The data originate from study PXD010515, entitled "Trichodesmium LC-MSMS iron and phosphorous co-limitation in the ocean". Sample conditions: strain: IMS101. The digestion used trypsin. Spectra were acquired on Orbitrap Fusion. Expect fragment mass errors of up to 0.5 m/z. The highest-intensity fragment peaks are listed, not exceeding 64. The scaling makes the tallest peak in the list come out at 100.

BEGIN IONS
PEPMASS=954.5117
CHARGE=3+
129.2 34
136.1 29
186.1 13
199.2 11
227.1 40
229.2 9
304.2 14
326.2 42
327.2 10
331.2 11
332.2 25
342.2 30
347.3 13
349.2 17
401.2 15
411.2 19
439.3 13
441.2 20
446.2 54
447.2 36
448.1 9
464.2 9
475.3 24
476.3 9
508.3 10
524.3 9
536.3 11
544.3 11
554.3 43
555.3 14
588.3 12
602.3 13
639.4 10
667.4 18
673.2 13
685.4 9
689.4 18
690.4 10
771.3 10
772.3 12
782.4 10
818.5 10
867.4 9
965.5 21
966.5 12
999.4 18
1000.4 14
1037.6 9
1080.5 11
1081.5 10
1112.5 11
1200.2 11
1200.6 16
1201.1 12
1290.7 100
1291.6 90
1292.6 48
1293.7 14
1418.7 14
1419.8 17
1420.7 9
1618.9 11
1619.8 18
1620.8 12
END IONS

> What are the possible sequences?
QGYDPEVIDLISLKPLDFETIGASIK, 99%

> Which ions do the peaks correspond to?
y(3) = 347.3; y(5) = 475.3; y(6) = 588.3; y(7) = 689.4; y(8) = 818.5; y(9) = 965.5; y(10) = 1080.5; y(12) = 1290.7; y(13) = 1418.7; y(15) = 1618.9; b(2) = 186.1; b(3) = 349.2; b(4) = 464.2; y(1)-H2O = 129.2; b(3)-H2O = 331.2; b(3)-NH3 = 332.2; b(4)-H2O = 446.2; b(5)-NH3 = 544.3; b(6)-NH3 = 673.2; b(7)-H2O = 771.3; b(7)-NH3 = 772.3; b(9)-H2O = 999.4; b(10)-H2O = 1112.5; Y immonium = 136.1; y(5) M+1 = 476.3; y(9) M+1 = 966.5; y(12) M+1 = 1291.6